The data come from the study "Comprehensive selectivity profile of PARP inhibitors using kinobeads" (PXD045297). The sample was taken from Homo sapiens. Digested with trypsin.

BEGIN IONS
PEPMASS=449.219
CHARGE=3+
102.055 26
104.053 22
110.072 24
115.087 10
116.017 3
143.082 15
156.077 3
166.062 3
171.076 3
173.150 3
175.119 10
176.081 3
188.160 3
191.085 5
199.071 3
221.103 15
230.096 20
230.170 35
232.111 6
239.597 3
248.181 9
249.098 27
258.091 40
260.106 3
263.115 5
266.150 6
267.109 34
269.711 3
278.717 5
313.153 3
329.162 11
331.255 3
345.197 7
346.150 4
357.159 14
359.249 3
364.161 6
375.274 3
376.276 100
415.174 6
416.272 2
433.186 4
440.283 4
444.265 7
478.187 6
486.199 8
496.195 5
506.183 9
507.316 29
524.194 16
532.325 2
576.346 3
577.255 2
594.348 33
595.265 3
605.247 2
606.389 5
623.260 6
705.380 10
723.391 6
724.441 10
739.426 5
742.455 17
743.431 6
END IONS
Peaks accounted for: 376.276 (y1 +K[TMT6plex]); 507.316 (y2 +M); 594.348 (y3 +S); 723.391 (y4 +E); 267.109 (b2 +EH); 364.161 (b3 +P); 524.194 (b4 +C[Carbamidomethyl]); 623.260 (b5 +V); 359.249 (y1-NH3); 705.380 (y4-H2O); 249.098 (b2-H2O); 346.150 (b3-H2O); 506.183 (b4-H2O); 605.247 (b5-H2O); 102.055 (a1); 496.195 (a4); 595.265 (a5); 230.096 (int. PC[Carbamidomethyl]-CO); 232.111 (int. C[Carbamidomethyl]V-CO); 258.091 (int. PC[Carbamidomethyl]); 260.106 (int. C[Carbamidomethyl]V); 357.159 (int. PC[Carbamidomethyl]V); 486.199 (int. PC[Carbamidomethyl]VE); 104.053 (imm(M)); 110.072 (imm(H)); 230.170 (whole tag)
Interpretation: EHPC[Carbamidomethyl]VESMK[TMT6plex]
ID confidence: 0.99
Alternatives: none
Mods: carbamidomethylation on C4 and a TMT 6/10/11-plex tag on K9 | Explained intensity: 70% | Bond coverage: 7 of 8 | Protein match: TGF-beta receptor type-2 (TGFBR2, P37173) | Location: 480-488 | Protein's organism: Homo sapiens